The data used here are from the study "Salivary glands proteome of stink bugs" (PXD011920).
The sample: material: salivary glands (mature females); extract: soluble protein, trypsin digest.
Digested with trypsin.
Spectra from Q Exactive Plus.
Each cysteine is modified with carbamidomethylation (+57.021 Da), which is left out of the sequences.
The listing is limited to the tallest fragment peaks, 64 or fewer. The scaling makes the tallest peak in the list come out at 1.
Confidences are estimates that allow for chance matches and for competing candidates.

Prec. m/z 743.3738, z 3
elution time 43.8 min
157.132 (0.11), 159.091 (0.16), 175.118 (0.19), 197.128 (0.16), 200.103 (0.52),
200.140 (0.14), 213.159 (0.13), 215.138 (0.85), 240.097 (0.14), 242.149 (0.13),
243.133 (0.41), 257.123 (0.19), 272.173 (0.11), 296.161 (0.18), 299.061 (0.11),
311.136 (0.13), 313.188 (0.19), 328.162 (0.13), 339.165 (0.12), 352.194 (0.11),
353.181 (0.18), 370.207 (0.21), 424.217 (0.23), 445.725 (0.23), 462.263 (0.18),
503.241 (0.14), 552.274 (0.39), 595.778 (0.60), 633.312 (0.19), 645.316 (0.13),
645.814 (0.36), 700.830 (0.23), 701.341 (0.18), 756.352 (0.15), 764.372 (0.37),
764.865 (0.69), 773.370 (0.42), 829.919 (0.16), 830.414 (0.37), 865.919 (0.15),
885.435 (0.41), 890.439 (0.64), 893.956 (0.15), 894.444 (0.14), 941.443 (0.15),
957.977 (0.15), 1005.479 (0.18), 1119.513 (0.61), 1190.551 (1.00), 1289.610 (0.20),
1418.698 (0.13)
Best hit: ELAQQIQQVANDFGSHTSVR
Assignment confidence: confident
Calculated monoisotopic mass: 2227.0982 Da
Precursor mass error: +0.6 ppm
Explained intensity: 75%
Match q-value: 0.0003
Measured neutral mass: 2227.100 Da
Marked peaks:
175.12 → y1
462.26 → y4
890.44 → y8
445.73 → y8(2+)
1005.48 → y9
503.24 → y9(2+)
1119.51 → y10
1190.55 → y11
595.78 → y11(2+)
1289.61 → y12
645.32 → y12(2+)
773.37 → y14(2+)
829.92 → y15(2+)
893.96 → y16(2+)
957.98 → y17(2+)
243.13 → b2
700.83 → y13-NH3(2+)
764.37 → y14-H2O(2+)
764.87 → y14-NH3(2+)
885.44 → y16-NH3(2+)
296.16 → b3-H2O
424.22 → b4-H2O
552.27 → b5-H2O
215.14 → a2
200.10 → internal-AQ
242.15 → internal-QI
257.12 → internal-QQ
313.19 → internal-LAQ
328.16 → internal-AQQ
370.21 → internal-QQI